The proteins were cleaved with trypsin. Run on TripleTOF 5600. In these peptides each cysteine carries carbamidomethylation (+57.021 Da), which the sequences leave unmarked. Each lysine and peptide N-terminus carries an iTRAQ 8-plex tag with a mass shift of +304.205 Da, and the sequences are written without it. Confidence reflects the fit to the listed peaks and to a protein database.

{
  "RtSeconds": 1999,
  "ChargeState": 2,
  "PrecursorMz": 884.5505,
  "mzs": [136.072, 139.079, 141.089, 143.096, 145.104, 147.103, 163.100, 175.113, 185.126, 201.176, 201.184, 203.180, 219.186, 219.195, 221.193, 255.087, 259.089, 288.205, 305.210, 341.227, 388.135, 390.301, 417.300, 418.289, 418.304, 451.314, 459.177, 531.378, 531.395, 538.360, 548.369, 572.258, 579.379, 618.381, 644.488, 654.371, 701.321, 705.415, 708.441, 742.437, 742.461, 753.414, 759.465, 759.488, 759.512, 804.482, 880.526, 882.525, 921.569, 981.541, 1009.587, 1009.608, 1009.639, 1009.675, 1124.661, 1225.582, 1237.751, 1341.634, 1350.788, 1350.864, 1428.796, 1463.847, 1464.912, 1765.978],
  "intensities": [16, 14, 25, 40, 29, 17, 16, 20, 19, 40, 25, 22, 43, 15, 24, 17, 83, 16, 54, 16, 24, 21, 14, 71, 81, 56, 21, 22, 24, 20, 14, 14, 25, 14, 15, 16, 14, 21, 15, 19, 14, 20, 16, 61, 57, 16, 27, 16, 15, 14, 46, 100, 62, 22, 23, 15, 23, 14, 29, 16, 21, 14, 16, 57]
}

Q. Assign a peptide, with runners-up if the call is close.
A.
* IIIDPGIGFSK - 0.99

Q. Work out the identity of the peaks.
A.
1009.608: y7
418.304: b1
759.488: b4
451.314: y1
305.210: cleaved tag
1350.788: y10
531.378: b2
390.301: a1
742.437: y4

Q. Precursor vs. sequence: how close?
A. Against the calculated m/z of 884.5451, the error is +6.1 ppm.

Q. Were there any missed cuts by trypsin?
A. Zero.

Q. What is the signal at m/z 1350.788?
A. mz=1350.788; ion=y10; description=the last 10 residues (IIDPGIGFSK), charge 1+

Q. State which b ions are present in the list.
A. b1, b2 and b4.